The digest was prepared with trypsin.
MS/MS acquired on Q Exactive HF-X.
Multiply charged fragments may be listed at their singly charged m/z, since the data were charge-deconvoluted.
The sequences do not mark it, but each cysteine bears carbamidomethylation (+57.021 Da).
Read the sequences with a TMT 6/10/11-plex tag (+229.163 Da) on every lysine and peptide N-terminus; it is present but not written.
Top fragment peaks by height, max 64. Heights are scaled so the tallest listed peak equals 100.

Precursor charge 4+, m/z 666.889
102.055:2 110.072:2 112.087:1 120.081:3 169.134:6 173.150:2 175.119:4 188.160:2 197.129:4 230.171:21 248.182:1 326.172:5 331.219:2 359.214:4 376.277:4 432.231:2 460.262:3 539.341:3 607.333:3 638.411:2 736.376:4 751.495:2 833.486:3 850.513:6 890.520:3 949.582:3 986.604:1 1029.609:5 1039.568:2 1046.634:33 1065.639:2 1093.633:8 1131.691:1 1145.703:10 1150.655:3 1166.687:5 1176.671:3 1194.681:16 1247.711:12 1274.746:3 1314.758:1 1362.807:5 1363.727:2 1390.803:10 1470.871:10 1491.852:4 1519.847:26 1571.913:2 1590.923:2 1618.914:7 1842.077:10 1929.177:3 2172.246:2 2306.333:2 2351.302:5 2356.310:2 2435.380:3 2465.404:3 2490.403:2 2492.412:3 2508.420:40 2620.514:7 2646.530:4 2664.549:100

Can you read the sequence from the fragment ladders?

The neutral mass is 2663.527 Da for the 4+ precursor at m/z 666.889.

y ions in order from the C-terminus, measured from water plus a proton (19.018):
y1 175.119: +156.101 = R
y? 850.513: +675.394 = an open gap
y? 949.582: +99.069 = V
y? 1046.634: +97.052 = P
y? 1145.703: +99.069 = V
y? 1274.746: +129.043 = E
y? 1470.871: +196.125 = a gap that may be P + V (this step gives no order)
y? 1571.913: +101.042 = T
y? 1929.177: +357.264 = K(+229.16)
y? 2306.333: +377.156 = an open gap
How far from the last y ion to MH+? 358.20 = E with the terminal +229.16

b series, reading in from the N-terminus, initial value a proton (1.007):
b1 359.214: +358.207 = E with the terminal +229.16
b2 460.262: +101.048 = T
b3 607.333: +147.071 = F
b4 736.376: +129.043 = E
b5 1093.633: +357.257 = K(+229.16)
b6 1194.681: +101.048 = T
b8 1390.803: +196.122 = a gap that may be P + V (this step gives no order)
b9 1519.847: +129.044 = E
b10 1618.914: +99.067 = V

Sequence with mass gaps: ETFEKT[196.122]EVPV[675.394]R.

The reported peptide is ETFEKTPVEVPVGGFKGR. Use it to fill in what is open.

Gap 196.122 -> PV (196.121)
Gap 675.394 -> GGFK[+229.1629]G (675.391)
Whole peptide: calculated 2663.526 Da, measured 2663.527.

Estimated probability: 0.99
Peaks accounted for: 2664.549 -> precursor, 1046.634 -> y8, 1519.847 -> b9, 230.171 -> whole tag, 1194.681 -> b6, 1145.703 -> y9, 1470.871 -> y12, 1390.803 -> b8, 1093.633 -> b5, 1618.914 -> b10, 850.513 -> y6, 1362.807 -> a8, 1166.687 -> a6, 1029.609 -> y15 2+, 326.172 -> int PVE, 175.119 -> y1, 359.214 -> b1, 736.376 -> b4, 1491.852 -> a9, 833.486 -> y6-NH3, 1274.746 -> y10, 120.081 -> imm F, 1929.177 -> y14, 607.333 -> b3, 949.582 -> y7, 1176.671 -> b6-H2O, 460.262 -> b2, 331.219 -> a1, 2306.333 -> y17, 102.055 -> imm E, 1065.639 -> a5, 1590.923 -> a10, 1571.913 -> y13, 112.087 -> imm R-NH3